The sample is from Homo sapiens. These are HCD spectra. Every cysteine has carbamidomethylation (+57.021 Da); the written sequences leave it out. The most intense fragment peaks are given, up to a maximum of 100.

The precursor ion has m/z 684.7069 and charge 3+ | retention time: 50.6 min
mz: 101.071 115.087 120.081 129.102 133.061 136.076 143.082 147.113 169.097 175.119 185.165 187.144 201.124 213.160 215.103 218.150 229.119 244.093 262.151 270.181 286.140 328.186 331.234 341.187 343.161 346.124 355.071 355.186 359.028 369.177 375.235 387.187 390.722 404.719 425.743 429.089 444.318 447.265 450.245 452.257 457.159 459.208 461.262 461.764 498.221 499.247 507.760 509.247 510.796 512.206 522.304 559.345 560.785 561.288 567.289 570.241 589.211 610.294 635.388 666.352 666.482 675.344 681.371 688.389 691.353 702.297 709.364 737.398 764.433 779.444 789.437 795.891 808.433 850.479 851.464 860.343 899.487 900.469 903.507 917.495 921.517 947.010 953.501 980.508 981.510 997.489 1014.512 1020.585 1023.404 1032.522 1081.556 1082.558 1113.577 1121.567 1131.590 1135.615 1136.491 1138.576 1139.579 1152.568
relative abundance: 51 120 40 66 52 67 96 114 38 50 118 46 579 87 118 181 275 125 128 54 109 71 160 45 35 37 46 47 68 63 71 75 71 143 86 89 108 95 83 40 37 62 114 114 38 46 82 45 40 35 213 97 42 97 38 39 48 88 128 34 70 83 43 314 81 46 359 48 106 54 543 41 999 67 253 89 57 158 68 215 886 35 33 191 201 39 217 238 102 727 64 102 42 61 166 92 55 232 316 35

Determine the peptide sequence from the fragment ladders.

With a charge of 3+, the precursor at m/z 684.7069 amounts to 2051.099 Da as a neutral molecule.

y ladder, read from the C-terminal end, beginning with water plus a proton (19.018):
y1 147.113: +128.095 = K
y2 218.150: +71.037 = A
y3 331.234: +113.084 = L/I
y4 444.318: +113.084 = L/I
y5 559.345: +115.027 = D
y6 688.389: +129.044 = E
y7 789.437: +101.048 = T
y8 917.495: +128.058 = Q
y9 1032.522: +115.027 = D
y10 1131.590: +99.068 = V
Remaining mass between the last y ion and MH+: 920.52 = a stretch that the mass alone does not identify

b series, reading in from the N-terminus, initial value a proton (1.007):
b2 143.082: +142.075 = perhaps A + A
b? 509.247: +366.165 = a stretch that the mass alone does not identify
b? 610.294: +101.047 = T
b? 709.364: +99.070 = V
b? 808.433: +99.069 = V
b? 921.517: +113.084 = L/I
b? 1020.585: +99.068 = V
b? 1135.615: +115.030 = D

So far the sequence reads <gap 142.075><gap 366.165>TVVLVDQTEDLLAK, with masses in place of the unread parts. Each L may be isoleucine.

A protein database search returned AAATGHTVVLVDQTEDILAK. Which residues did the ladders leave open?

- AA: calculated 142.074, observed 142.075
- ATGH: calculated 366.165, observed 366.165
Its calculated mass is 2051.090 Da, and the precursor gives 2051.099.

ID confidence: 0.99
Explained peaks: b9+ 808.43 | b10+ 921.52 | y9+ 1032.52 | y2-NH3+ 201.12 | y7+ 789.44 | b8+ 709.36 | y6+ 688.39 | int. DI 229.12 | b11+ 1020.59 | y9-H2O+ 1014.51 | y8+ 917.50 | y2+ 218.15 | y10+ 1131.59 | y3+ 331.23 | y8-NH3+ 900.47 | b9++ 404.72 | int. DQ 244.09 | a2+ 115.09 | int. VL-CO 185.17 | int. VD 215.10 | b10++ M+1 461.76 | y1+ 147.11 | b10++ 461.26 | y4+ 444.32 | y5+ 559.35 | b2+ 143.08 | b12+ 1135.62 | b7+ 610.29 | int. VL 213.16 | y8-H2O++ 450.25 | y9-H2O++ 507.76 | b8-H2O+ 691.35 | int. LVD 328.19 | b10-H2O+ 903.51 | y1-H2O+ 129.10 | int. TEDI 459.21 | y8-H2O+ 899.49 | immonium Q 101.07 | b8++ 355.19 | b6+ 509.25 | a8+ 681.37 | y10-H2O+ 1113.58 | b16-H2O++ 795.89 | b11++ 510.80 | b10-H2O++ 452.26 | int. TED 346.12 | y18-NH3++ 947.01 | int. VDQ 343.16 | b19++ 953.50